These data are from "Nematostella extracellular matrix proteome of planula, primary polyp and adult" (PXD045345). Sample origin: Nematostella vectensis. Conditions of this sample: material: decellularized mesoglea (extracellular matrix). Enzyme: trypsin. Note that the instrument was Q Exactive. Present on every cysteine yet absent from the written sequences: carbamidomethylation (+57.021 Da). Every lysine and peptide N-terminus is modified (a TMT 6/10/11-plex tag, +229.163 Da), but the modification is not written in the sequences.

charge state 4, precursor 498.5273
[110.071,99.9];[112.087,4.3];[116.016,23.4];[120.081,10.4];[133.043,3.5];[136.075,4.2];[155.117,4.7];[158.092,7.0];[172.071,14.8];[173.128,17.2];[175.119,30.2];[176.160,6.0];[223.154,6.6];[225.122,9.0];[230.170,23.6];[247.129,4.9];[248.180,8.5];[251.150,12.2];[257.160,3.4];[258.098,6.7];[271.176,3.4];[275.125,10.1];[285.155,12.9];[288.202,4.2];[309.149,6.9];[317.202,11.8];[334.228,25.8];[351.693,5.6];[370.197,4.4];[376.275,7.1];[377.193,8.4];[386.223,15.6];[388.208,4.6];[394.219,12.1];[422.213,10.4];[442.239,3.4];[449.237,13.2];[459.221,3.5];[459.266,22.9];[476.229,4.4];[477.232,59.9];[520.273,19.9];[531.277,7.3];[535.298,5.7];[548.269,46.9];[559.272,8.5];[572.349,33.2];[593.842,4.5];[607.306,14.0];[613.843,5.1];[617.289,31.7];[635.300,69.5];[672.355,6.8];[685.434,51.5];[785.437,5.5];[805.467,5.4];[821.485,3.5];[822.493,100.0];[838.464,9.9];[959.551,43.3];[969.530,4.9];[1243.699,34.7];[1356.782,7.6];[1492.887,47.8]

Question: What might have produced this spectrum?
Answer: SCASIGNIHHLLGNIR (prob. 99%)

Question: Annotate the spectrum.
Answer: y1 = 175.119, y2 = 288.202, y4 = 459.266, y5 = 572.349, y6 = 685.434, y7 = 822.493, y8 = 959.551, y10++ = 593.842, y11 = 1243.699, y12 = 1356.782, b1 = 317.202, b2 = 477.232, b3 = 548.269, b4 = 635.300, y1-NH3 = 158.092, y2-NH3 = 271.176, y4-NH3 = 442.239, y7-NH3 = 805.467, y11-NH3++ = 613.843, b2-H2O = 459.221, b4-H2O = 617.289, a2 = 449.237, a3 = 520.273, a4 = 607.306, int(GN) = 172.071, int(IH-CO) = 223.154, int(HH-CO) = 247.129, int(IH) = 251.150, int(HH) = 275.125, int(IGN) = 285.155, int(IHH) = 388.208, int(GNIH) = 422.213, Imm-H = 110.071, Imm-R-NH3 = 112.087, Imm-C(cam) = 133.043, intact tag = 230.170

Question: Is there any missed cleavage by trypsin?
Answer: No.

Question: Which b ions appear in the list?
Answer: b1, b2, b3 and b4.

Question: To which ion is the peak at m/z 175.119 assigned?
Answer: At m/z 175.119 the ion is y1, which denotes the last residue (R), charge 1+.

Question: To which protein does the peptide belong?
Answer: Uncharacterized protein (NEMVEDRAFT_v1g219438, A7SYB6), residues 194 to 209.